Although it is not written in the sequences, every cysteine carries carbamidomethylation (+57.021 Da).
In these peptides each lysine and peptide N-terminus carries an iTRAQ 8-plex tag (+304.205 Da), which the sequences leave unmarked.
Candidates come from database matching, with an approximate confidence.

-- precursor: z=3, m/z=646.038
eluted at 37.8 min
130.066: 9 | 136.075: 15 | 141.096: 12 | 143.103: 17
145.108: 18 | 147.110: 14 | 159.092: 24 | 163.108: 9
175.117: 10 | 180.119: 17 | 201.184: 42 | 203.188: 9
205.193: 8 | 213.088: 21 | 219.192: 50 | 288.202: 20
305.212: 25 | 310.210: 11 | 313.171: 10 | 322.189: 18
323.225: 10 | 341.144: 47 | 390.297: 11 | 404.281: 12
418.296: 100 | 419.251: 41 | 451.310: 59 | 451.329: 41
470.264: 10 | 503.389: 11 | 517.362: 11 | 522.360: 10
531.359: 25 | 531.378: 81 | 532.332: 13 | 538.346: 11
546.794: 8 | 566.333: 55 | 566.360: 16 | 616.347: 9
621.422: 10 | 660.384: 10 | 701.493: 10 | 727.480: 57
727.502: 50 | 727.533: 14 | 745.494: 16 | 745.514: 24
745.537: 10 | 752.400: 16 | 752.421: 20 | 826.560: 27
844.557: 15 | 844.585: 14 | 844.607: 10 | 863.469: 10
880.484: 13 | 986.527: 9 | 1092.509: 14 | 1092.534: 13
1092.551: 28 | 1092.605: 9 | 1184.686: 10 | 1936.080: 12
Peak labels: y1 +K (451.31), y3 +WD (752.42), y4 +Q (880.48), y6 +PD (1092.55), y6^2 (546.79), b1 +L (418.30), b2 +I (531.38), b4 +LT (745.51), b5 +V (844.59), y4-17 (863.47), b4-18 (727.50), b5-18 (826.56), a1 (390.30), a2 (503.39), internal PDQ (341.14), imm W (159.09), tag ion (305.21)
Possible identities:
1. LILTVPDQWDK - confident, 99%
Modified residues: only the fixed ones; Molecular formula: C76[13C]14H146N20[15N]2O24; Cleavages seen: 7 of 10; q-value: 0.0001; Observed mass: 1935.092 Da; Residues the ladder does not order: L3-T4, P6-D7, W9-D10

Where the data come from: In terms of species, the sample is from Arachis hypogaea. Proteomic identification and quantitation of peanut shells under different treatment conditions. Samples were iTRAQ-labelled, pooled into two multiplexed sets, and each set was separated into high-pH reversed-phase fractions analysed by LC-MS/MS. Experimental condition: run type: fraction series; material: shell; extract: high-pH reversed-phase peptide fraction; itraq channels: mixed treatment conditions. Proteins were proteolysed with trypsin. For these measurements the instrument was TripleTOF 5600.